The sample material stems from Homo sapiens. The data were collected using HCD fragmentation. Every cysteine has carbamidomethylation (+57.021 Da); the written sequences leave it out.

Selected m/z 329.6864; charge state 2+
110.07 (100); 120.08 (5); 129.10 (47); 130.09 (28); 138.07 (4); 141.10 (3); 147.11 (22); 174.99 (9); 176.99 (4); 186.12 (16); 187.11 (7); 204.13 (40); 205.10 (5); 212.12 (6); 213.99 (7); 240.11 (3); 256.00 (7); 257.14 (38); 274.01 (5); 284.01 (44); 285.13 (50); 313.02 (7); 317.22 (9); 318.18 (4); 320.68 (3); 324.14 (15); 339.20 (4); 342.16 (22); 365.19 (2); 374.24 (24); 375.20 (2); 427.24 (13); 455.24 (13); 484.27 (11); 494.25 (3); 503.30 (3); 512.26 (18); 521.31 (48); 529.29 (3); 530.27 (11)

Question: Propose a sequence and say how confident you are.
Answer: HFGLGK
Match probability: 0.99
Runners-up: nothing close

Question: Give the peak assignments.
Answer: immonium H (110.07), immonium F (120.08), y1-H2O (129.10), y1-NH3 (130.09), y1 (147.11), y2-H2O (186.12), y2-NH3 (187.11), y2 (204.13), FG internal (205.10), a2 (257.14), b2 (285.13), y3 (317.22), FGL internal (318.18), precursor-H2O++ (320.68), b3-H2O (324.14), b3 (342.16), y4 (374.24), FGLG internal (375.20), a4 (427.24), b4 (455.24), a5 (484.27), b5-H2O (494.25), b5 (512.26), y5 (521.31)

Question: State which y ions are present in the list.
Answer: y1, y2, y3, y4 and y5.

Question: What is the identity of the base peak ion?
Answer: m/z 110.07 = immonium H; the immonium ion of histidine.